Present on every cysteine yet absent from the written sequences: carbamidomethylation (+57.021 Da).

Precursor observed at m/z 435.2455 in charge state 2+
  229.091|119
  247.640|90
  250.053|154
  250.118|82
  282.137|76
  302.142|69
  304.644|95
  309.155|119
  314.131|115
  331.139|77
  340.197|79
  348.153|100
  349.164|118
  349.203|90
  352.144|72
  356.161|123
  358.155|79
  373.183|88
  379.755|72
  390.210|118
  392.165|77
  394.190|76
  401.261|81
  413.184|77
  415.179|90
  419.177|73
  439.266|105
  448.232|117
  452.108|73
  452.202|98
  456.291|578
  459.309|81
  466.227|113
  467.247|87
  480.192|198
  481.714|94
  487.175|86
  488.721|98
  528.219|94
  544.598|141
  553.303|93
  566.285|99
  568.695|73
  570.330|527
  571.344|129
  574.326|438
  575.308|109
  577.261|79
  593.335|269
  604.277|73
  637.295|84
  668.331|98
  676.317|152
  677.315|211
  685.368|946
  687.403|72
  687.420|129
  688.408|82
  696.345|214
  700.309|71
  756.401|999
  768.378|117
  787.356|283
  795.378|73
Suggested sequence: IADNPALR (99%)
Modified residues: none; Monoisotopic mass: 868.4767 Da; Error: -0.3 ppm; Matched intensity: 34%; Source protein: Deoxyribodipyrimidine photo-lyase (CCNA_01495, A0A0H3C7H5); Position in protein: 27-34; Measured neutral mass: 868.476 Da; Stretches of unproven order: P5-R8
Labelled peaks: 456.29 y4, 570.33 y5, 685.37 y6, 756.40 y7, 439.27 y4-NH3, 553.30 y5-NH3, 668.33 y6-NH3

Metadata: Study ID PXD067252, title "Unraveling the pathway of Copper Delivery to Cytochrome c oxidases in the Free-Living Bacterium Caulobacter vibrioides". The biological source of the sample is Caulobacter vibrioides NA1000. Experimental condition: strain: NA1000; material: whole cells. Proteins were subjected to digestion with trypsin. Acquired on timsTOF Pro.